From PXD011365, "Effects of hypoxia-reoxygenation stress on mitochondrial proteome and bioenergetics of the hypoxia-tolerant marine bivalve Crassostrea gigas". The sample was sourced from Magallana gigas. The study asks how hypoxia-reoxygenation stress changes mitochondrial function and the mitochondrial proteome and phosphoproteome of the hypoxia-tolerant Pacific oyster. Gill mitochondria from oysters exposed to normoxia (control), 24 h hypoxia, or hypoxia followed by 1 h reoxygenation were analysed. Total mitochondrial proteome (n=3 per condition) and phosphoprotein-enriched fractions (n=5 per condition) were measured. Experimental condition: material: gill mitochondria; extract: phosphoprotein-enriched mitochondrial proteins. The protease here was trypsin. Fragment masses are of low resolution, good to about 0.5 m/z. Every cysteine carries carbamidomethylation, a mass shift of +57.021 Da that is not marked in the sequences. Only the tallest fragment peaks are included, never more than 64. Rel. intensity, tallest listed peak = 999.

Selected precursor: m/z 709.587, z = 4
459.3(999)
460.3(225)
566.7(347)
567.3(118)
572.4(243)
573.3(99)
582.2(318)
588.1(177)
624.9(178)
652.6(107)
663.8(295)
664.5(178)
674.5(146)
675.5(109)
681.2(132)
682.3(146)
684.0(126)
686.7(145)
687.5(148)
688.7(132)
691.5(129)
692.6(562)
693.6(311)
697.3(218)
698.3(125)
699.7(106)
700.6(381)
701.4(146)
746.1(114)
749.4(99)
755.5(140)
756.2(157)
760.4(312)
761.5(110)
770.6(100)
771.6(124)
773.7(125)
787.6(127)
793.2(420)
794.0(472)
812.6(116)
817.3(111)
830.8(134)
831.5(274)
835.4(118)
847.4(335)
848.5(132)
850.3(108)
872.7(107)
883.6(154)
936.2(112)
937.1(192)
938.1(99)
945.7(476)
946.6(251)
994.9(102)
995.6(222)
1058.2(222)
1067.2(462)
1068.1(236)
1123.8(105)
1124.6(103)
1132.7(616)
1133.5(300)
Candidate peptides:
#1 ITNDAREDEMEENLTQVSGMLGNLR, 90%
Modifications: none
Molecular formula: C114H191N35O45S2
Matched intensity: 33%
Bonds covered: 6 of 24
Residues whose order the peaks leave open: I1-Q16, G22-R25
Identified fragments: 459.3 [y_4] | 460.3 [y_4 isotope] | 572.4 [y_5] | 573.3 [y_5 isotope] | 760.4 [y_7] | 761.5 [y_7 isotope] | 847.4 [y_8] | 848.5 [y_8 isotope] | 945.7 [b_16++] | 946.6 [y_9] | 1058.2 [b_19-H2O++] | 1067.2 [b_19++] | 1132.7 [b_20++]